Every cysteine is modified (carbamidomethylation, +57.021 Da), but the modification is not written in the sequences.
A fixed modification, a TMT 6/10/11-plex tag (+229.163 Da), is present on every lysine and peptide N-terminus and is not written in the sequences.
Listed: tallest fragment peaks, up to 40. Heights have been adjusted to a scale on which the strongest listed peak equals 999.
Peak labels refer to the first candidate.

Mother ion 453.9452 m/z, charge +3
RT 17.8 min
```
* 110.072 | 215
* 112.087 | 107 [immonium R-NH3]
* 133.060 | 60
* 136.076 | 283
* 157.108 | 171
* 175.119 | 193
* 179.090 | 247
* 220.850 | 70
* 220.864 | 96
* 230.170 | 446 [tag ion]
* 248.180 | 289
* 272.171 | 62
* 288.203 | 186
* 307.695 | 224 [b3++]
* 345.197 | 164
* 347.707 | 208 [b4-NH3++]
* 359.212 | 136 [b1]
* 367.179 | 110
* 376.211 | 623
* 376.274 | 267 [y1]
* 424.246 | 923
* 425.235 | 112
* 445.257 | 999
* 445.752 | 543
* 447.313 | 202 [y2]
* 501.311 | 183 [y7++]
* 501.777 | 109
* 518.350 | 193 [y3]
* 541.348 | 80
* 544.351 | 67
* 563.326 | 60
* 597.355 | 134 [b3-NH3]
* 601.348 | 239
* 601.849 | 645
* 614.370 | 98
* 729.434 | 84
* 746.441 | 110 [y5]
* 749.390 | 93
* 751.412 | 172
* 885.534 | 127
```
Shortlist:
- EVRPMAAK (confidence 0.99)
Modified residues: only the fixed ones; Formula: C54[13C]8H108N14[15N]2O15S; Calculated monoisotopic mass: 1358.8110 Da; Explained intensity: 24%; Bonds covered: 5 of 7; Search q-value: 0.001; From protein: HU family DNA-binding protein (DQK91_09315, A0A6P1ZGJ5); Position in protein: 52-59; Termini: one end was not made by the enzyme; Order not fixed by the main ion series: V2-R3, P4-M5

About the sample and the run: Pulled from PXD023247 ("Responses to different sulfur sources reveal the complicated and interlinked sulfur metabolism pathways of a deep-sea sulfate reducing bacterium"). Organism: Oceanidesulfovibrio marinus. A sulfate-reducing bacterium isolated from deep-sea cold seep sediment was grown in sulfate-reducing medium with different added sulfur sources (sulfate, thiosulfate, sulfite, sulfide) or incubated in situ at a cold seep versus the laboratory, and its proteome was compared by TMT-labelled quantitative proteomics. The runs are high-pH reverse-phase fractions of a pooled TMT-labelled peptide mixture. Conditions of this sample: run type: fraction series; strain: CS1; material: cells. The protease used was trypsin. The peptide ions were fragmented by HCD; the mass spectrometer was Q Exactive Plus.